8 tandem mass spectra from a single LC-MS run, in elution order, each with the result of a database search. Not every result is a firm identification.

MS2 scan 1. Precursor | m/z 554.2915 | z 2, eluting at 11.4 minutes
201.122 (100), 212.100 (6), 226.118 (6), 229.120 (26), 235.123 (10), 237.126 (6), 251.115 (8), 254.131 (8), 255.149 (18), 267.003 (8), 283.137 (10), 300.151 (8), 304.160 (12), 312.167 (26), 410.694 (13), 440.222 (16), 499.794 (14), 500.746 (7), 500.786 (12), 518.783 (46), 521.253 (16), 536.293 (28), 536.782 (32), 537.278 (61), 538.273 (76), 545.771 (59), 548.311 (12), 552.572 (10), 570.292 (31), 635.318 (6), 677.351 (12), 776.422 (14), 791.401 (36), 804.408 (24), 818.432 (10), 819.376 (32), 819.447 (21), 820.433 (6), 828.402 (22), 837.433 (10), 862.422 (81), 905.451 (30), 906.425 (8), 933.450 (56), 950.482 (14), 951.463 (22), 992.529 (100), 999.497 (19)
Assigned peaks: 304.160 y2+, 538.273 y4+, 992.529 y8+, 229.120 b2+, 300.151 b3+, 570.292 b5+, 804.408 b7+, 933.450 b8+, 521.253 y4-NH3+, 677.351 y5-NH3+, 791.401 y6-NH3+, 862.422 y7-NH3+, 201.122 a2+, 905.451 a8+, 545.771 precursor-NH3++
Likeliest peptide: DIANRPHER [likely]
Measured neutral mass: 1106.568 Da

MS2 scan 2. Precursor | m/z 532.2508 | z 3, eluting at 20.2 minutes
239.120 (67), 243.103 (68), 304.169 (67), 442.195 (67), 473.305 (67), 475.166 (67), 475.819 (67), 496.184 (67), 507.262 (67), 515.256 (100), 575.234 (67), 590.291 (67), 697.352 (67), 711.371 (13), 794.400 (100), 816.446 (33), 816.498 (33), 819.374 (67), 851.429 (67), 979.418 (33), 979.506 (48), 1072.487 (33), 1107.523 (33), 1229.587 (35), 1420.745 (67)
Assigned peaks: no assignments
Likeliest peptide: unidentified
Measured neutral mass: 1593.731 Da

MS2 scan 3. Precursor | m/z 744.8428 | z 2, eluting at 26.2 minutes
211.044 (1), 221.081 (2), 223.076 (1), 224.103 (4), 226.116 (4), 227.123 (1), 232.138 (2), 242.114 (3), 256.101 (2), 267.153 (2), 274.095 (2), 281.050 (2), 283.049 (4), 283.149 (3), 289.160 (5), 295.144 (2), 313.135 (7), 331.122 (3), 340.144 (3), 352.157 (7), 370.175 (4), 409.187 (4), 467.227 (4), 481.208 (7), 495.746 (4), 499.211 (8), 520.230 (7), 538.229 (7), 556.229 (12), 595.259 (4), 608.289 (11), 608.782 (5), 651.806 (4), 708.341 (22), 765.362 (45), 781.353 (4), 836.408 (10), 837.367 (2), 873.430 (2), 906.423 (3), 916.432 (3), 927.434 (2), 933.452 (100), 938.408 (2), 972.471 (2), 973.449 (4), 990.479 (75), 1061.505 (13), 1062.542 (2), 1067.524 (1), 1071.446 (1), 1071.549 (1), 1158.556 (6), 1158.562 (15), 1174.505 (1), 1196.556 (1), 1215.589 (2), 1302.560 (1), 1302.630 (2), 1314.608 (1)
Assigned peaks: no assignments
Likeliest peptide: unidentified
Measured neutral mass: 1487.671 Da

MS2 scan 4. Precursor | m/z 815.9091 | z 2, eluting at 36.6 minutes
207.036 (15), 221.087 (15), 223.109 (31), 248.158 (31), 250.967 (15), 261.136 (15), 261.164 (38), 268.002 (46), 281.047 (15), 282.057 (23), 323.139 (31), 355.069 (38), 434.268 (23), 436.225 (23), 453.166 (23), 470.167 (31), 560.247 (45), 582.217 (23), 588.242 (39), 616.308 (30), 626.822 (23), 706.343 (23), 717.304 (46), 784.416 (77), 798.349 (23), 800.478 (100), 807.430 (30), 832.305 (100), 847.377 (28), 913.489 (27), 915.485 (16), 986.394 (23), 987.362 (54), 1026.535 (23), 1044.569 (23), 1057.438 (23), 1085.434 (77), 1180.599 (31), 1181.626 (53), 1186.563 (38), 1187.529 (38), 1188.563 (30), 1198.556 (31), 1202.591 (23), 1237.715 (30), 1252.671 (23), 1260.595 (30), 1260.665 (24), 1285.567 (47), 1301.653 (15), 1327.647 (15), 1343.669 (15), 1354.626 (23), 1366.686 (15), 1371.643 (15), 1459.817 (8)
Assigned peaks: no assignments
Likeliest peptide: unknown
Measured neutral mass: 1629.804 Da

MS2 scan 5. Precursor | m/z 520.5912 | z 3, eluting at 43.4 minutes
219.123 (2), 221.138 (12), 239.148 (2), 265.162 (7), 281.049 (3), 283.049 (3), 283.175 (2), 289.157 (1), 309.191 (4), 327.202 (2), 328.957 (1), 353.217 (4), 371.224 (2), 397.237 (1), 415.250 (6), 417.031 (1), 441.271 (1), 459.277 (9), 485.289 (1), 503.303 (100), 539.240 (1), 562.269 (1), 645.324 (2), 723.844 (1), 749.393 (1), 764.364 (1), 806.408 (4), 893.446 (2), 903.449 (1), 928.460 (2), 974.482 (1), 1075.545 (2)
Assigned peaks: no assignments
Likeliest peptide: no confident match
Measured neutral mass: 1558.752 Da

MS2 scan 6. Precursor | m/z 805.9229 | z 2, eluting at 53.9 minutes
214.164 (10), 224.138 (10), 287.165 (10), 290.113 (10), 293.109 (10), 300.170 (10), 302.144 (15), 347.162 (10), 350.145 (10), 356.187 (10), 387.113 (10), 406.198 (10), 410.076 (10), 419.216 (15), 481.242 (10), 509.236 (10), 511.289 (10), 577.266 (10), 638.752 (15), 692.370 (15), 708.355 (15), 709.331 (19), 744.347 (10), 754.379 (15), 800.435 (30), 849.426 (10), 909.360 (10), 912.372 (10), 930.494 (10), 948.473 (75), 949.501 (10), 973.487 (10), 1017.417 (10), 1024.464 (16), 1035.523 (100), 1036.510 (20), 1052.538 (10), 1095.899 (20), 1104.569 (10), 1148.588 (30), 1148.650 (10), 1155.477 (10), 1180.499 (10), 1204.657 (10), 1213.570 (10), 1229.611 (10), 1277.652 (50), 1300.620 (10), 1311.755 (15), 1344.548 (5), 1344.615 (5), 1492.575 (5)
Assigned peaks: no assignments
Likeliest peptide: not identified
Measured neutral mass: 1609.831 Da

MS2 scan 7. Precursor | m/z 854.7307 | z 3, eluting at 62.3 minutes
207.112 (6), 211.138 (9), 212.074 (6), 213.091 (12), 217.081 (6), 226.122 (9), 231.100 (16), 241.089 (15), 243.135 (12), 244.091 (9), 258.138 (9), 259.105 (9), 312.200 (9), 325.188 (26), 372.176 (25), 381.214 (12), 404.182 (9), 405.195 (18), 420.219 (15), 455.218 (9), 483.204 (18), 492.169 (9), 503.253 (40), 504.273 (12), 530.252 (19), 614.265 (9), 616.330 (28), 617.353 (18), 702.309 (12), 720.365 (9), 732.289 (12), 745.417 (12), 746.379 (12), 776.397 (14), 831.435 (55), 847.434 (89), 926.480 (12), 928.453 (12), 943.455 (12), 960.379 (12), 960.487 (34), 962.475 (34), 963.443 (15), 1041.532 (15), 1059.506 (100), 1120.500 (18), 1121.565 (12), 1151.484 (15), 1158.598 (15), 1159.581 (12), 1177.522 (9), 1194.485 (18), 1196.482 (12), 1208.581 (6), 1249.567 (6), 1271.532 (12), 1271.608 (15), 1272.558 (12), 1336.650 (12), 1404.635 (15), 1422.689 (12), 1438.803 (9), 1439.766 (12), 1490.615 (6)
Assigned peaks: 504.273 y4+, 776.397 y7+, 847.434 y8+, 1059.506 y10+, 530.252 y10++, 1158.598 y11+, 1194.485 b10+, 1404.635 b12+, 207.112 a2+
Likeliest peptide: FSPLC[+57.0215]VSC[+57.0215]NEPIVPDAGSQETVR [likely]
Measured neutral mass: 2561.170 Da

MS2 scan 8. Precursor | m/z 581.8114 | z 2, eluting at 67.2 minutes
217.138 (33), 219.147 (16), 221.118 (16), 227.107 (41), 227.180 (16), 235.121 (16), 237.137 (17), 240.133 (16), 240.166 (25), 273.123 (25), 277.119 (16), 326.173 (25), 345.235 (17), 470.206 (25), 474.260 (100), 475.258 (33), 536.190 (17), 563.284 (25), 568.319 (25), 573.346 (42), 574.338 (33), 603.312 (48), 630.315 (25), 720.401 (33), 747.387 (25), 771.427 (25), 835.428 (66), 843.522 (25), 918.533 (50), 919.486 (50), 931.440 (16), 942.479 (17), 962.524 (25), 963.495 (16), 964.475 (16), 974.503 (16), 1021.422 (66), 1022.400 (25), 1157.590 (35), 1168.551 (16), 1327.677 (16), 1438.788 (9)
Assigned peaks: no assignments
Likeliest peptide: no reliable match
Measured neutral mass: 1161.608 Da

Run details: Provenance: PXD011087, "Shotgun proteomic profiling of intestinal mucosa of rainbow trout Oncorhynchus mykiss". Sample organism: Oncorhynchus mykiss. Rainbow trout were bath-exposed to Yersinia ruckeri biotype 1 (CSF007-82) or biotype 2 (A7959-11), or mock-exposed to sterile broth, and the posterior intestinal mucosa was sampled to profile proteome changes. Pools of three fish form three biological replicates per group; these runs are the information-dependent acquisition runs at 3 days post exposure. Cleavage enzyme: trypsin. Acquired on TripleTOF 5600.